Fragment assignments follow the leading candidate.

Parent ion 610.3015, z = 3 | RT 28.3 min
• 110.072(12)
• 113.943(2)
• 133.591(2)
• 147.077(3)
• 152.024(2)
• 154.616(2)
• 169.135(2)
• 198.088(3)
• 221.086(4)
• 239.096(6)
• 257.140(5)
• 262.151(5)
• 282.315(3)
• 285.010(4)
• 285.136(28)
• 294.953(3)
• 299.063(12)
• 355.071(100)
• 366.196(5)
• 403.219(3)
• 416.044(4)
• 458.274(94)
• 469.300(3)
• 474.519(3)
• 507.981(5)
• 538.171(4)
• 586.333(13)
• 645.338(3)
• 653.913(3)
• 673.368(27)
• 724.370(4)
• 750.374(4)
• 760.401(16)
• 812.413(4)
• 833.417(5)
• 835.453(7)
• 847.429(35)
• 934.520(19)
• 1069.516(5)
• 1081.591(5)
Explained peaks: 110.07 = immonium H | 262.15 = y2 | 458.27 = y4 | 586.33 = y5 | 645.34 = b6-H2O | 673.37 = y6 | 750.37 = b7 | 760.40 = y7 | 833.42 = b8-H2O | 847.43 = y8 | 1069.52 = b10
Suggested sequence: LN(+0.98)HTPVSTMSSSQPVSR, 90%
Formula: C75H125N23O28S | Theoretical neutral mass: 1827.8785 Da | Error: +2.3 ppm | Explained intensity: 46% | Backbone bonds with an ion: 7 of 16 | Precursor neutral mass: 1827.883 Da

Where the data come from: Material from Homo sapiens was analysed. The proteins had been digested by trypsin. Tandem mass spectra were obtained by HCD.